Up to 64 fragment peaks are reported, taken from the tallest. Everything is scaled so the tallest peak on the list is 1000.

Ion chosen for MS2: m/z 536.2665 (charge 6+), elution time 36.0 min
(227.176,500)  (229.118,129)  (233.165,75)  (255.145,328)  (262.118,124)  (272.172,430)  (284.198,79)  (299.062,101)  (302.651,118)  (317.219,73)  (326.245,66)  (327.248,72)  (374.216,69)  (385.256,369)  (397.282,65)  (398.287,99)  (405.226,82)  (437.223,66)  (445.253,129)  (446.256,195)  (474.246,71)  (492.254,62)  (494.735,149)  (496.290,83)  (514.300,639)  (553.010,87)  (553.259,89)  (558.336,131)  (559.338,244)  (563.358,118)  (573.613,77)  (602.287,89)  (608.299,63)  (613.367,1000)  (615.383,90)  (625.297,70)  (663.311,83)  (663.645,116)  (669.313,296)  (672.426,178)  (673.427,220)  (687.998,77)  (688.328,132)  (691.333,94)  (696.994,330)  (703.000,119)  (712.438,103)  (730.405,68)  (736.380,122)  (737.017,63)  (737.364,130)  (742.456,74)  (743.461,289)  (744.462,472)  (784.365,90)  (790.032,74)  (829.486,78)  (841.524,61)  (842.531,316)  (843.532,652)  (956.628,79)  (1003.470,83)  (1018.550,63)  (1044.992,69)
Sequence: HGPISPFHDINLHHDSSNTFNMVVEIPR isolated at M+2, 95%
Mods: none; Elemental formula: C142H212N42O42S; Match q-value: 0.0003; Source protein: Inorganic pyrophosphatase (EmuJ_000487400, A0A068Y611); Position in protein: 25-52; Species: Echinococcus multilocularis; Precursor neutral mass: 3211.555 Da (M+2 peak)
Explained peaks: 613.367 [y5] | 514.300 [y4] | 272.172 [y2] | 385.256 [y3] | 255.145 [y2-NH3] | 669.313 [b18+++] | 494.735 [b9++] | 736.380 [b7] | 703.000 [b19+++] | 712.438 [y6] | 602.287 [b16+++] | 496.290 [y4-H2O] | 1003.470 [b18++] | 405.226 [b4] | 790.032 [b21+++] | 474.246 [b5-H2O] | 1044.992 [b19-H2O++] | 437.223 [b8++] | 608.299 [b11++] | 492.254 [b5]

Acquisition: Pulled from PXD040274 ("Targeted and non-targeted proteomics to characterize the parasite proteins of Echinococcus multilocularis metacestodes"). The material is from Echinococcus multilocularis. Sample conditions: material: metacestode vesicle tissue; method: nanoLC C18, Q Exactive, data-dependent label-free. Proteins were proteolysed with trypsin. Precursors were fragmented using HCD.